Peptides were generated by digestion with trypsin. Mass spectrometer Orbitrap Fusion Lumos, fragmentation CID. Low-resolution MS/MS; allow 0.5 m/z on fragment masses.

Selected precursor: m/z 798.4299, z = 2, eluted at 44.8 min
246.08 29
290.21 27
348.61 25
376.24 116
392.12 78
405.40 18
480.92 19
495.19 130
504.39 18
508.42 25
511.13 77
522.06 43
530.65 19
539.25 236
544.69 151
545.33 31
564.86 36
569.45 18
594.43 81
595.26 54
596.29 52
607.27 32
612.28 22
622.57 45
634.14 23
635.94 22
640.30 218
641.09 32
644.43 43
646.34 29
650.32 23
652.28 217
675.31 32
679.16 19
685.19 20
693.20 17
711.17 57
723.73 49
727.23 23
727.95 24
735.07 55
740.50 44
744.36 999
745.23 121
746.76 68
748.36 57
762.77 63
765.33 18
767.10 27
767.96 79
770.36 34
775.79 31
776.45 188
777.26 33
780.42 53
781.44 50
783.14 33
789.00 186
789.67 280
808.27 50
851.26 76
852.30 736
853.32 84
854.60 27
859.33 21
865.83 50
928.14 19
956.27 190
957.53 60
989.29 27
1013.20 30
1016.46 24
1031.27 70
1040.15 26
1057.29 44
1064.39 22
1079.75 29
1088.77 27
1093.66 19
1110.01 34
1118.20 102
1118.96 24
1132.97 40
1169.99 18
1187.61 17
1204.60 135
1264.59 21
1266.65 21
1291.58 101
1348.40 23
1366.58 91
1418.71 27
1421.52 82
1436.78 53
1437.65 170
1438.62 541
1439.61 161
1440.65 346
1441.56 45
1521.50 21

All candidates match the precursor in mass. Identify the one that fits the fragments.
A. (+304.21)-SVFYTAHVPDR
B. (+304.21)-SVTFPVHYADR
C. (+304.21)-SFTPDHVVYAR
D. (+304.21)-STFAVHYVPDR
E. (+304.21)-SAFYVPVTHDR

Answer: C
b and y ions with a match: 5 for A, 5 for B, 20 for C, 7 for D and 6 for E.

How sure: 99%
Fragment annotation: 246.08 is y2; 495.19 is b6++; 539.25 is b2; 544.69 is b7++; 607.27 is y5; 612.28 is a3; 640.30 is b3; 744.36 is y6; 745.23 is y6 isotope; 789.67 is precursor-H2O++; 852.30 is b5; 853.32 is b5 isotope; 859.33 is y7; 956.27 is y8; 1204.60 is y10